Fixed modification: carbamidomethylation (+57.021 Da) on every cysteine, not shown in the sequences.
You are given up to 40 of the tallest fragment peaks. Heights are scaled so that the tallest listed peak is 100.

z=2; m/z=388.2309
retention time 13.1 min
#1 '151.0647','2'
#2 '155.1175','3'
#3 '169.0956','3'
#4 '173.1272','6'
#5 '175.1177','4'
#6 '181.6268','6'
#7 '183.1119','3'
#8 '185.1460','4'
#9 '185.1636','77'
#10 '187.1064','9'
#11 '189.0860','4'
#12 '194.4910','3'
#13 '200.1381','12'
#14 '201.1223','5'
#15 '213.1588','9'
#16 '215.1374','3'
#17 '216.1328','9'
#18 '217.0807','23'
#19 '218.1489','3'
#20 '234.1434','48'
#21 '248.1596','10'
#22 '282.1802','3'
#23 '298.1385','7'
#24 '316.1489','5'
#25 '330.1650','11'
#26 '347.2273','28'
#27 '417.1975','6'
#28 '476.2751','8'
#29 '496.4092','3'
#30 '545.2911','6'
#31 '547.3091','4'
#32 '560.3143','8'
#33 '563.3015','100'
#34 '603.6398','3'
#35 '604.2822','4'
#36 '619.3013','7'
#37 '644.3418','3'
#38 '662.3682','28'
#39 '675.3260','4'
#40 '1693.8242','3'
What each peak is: 563.30: y5; 185.16: a2; 234.14: y2; 662.37: y6; 347.23: y3; 217.08: int. SE; 330.17: int. SEL; 187.11: int. VS; 216.13: y2-H2O; 213.16: b2; 298.14: int. VSE-H2O; 173.13: int. LS-CO; 545.29: y5-H2O; 417.20: int. SELS; 316.15: int. VSE; 201.12: int. LS; 189.09: int. SE-CO; 183.11: int. LS-H2O; 282.18: b3-H2O; 169.10: int. VS-H2O
Putative IDs:
1) LVSELSK	95%
Modifications: none
Chemical formula: C34H62N8O12
Monoisotopic mass: 774.4487 Da
Matched intensity: 80%
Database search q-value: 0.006

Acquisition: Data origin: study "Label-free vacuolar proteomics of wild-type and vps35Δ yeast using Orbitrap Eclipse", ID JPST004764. The sample material stems from Saccharomyces cerevisiae. The sample: strain: BY4741; material: isolated vacuoles; genotype: vps35 deletion; time: stationary phase. The digestion used trypsin. Spectra were recorded on Orbitrap Eclipse using HCD fragmentation.